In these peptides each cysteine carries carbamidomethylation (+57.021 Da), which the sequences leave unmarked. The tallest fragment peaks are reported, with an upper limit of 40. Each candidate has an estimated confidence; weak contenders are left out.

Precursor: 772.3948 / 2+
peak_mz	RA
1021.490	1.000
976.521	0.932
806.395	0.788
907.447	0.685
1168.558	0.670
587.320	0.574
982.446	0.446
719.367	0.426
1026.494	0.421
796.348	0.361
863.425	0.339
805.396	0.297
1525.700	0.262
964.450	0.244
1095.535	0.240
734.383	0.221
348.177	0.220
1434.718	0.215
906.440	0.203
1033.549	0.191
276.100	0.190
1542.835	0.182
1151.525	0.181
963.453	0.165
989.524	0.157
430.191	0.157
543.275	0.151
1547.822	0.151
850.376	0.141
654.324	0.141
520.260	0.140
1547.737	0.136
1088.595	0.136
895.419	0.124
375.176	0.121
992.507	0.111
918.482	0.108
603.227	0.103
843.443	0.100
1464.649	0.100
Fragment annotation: 734.383 (y6+); 863.425 (y7+); 1026.494 (y8+)
Suggested sequence: LLYQYETMNQLK
Estimated probability: 0.90
Competing matches: -
Modified residues: none
Formula: C70H110N16O21S
Species: Mus musculus

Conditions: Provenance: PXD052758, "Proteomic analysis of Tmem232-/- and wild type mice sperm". The material is from Mus musculus. Experimental condition: material: sperm from caudal epididymis; time: 8 weeks old; multiplexed genotypes: Tmem232 knockout and wild type. Protease for the digest: trypsin. Acquired on timsTOF Pro. Fragments with a clear isotope pattern were recalculated as singly charged ions.